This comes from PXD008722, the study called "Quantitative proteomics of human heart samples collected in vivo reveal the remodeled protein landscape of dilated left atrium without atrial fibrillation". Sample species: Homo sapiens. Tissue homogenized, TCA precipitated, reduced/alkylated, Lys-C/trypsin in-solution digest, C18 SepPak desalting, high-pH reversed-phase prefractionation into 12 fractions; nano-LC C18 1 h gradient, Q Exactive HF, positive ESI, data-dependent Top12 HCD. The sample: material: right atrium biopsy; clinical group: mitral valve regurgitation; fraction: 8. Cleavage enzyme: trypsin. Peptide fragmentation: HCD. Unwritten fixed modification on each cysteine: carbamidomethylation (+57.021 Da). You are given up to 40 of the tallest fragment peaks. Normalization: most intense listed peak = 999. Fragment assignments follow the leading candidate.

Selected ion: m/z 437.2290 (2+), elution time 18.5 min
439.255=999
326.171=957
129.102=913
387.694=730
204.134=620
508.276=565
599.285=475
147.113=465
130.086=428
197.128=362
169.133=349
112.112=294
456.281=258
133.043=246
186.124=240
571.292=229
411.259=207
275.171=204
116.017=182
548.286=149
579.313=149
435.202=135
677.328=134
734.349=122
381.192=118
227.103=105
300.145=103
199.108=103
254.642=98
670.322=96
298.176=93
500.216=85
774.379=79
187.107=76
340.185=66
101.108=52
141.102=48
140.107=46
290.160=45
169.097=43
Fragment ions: y1 (147.11) | y2 (275.17) | b4 (500.22) | b5 (599.29) | y1-H2O (129.10) | y1-NH3 (130.09) | a1 (133.04) | a5 (571.29) | immonium K (101.11)
Likeliest peptide: CLEPVQK
Confidence in the match: 0.50